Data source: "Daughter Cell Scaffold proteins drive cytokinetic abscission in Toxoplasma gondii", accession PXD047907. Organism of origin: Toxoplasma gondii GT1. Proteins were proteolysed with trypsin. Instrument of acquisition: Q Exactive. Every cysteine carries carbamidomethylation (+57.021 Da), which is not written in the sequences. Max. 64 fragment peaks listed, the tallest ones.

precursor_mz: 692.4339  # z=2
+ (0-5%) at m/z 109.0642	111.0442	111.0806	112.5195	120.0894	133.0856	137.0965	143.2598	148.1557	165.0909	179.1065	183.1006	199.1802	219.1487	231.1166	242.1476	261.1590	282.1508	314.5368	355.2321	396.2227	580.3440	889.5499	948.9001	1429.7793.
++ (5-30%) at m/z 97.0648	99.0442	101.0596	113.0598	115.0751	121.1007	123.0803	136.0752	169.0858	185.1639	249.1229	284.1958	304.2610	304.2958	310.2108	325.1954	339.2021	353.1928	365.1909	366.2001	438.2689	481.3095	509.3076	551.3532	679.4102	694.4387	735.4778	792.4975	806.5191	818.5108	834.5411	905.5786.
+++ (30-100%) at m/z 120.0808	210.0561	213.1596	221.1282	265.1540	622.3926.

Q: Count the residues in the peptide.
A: It has 14 residues.

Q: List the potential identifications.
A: VLAPGLAGLLITFV (99%)

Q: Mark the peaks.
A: 120.0808 [Imm-F], 213.1596 [b2], 221.1282 [int TF-CO], 265.1540 [y2], 622.3926 [b7], 249.1229 [int TF], 185.1639 [a2], 509.3076 [int PGLAGL], 792.4975 [b9], 284.1958 [b3], 905.5786 [b10], 339.2021 [int LAPG], 551.3532 [b6], 366.2001 [y3], 679.4102 [b8], 438.2689 [b5], 242.1476 [int GLA], 396.2227 [int PGLAG], 355.2321 [int LAGL]

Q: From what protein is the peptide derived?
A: SAG-related sequence SRS34A (TGGT1_271050, A0A125YVU5), residues 173 to 186.

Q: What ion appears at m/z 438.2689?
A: The peak at m/z 438.2689 is the ion b5, which here means the first 5 residues (VLAPG), charge 1+.

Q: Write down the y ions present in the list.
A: y2 and y3.